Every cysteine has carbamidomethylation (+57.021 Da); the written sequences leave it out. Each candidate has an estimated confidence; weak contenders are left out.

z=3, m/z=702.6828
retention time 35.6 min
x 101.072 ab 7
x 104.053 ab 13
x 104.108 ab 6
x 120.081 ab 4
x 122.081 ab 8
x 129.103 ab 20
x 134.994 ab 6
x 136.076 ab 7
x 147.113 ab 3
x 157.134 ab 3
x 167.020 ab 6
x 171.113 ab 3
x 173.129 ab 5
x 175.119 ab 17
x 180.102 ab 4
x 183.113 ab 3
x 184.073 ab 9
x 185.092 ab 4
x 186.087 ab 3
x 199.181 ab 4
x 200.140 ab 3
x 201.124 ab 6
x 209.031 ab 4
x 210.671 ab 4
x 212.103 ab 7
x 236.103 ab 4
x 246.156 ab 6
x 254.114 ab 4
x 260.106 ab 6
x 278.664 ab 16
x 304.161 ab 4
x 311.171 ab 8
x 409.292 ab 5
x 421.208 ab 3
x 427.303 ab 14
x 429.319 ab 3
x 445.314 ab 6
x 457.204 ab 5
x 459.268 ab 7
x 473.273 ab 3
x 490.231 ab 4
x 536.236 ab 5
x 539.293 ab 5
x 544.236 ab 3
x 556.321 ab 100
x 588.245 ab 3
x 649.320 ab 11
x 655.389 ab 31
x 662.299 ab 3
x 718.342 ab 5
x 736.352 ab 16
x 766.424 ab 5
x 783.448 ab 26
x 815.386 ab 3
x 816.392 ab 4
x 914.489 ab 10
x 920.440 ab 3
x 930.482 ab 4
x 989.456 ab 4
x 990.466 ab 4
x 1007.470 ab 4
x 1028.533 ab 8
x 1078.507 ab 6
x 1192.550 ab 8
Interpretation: KYEDISPSSANMQVPNVAR
Confidence: near certain, 99%
Formula: C89H144N26O31S; Theoretical neutral mass: 2105.0212 Da; Intensity explained: 72%; Bonds covered: 14 of 18; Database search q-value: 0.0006; Protein: Eukaryotic translation initiation factor 5A (A0A1I8HX51); Organism: Macrostomum lignano; Order not shown by the fragments: K1-E3, P7-S8, N16-V17
Peak identities: 175.12 = y1; 246.16 = y2; 459.27 = y4; 556.32 = y5; 278.66 = y5^2; 655.39 = y6; 783.45 = y7; 914.49 = y8; 1028.53 = y9; 421.21 = b3; 536.24 = b4; 649.32 = b5; 736.35 = b6; 920.44 = b8; 1007.47 = b9; 1078.51 = b10; 1192.55 = b11; 662.30 = b12^2; 539.29 = y5-17; 766.42 = y7-17; 260.11 = b4-17^2; 718.34 = b6-18; 815.39 = b7-18; 171.11 = internal-VA; 173.13 = internal-IS-28; 183.11 = internal-IS-18; 185.09 = internal-SP; 186.09 = internal-AN; 201.12 = internal-IS; 212.10 = internal-PN; 311.17 = internal-VPN; 457.20 = internal-PSSAN; 588.25 = internal-PSSANM; 101.07 = Imm-Q; 104.05 = Imm-M; 136.08 = Imm-Y

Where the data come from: Derived from Macrostomum lignano. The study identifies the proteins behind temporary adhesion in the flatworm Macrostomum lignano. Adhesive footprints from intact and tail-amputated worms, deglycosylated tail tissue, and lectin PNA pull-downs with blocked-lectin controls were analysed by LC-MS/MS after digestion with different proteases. Experimental condition: strain: DV1. enzyme=trypsin. Run on Q Exactive, fragmented with HCD.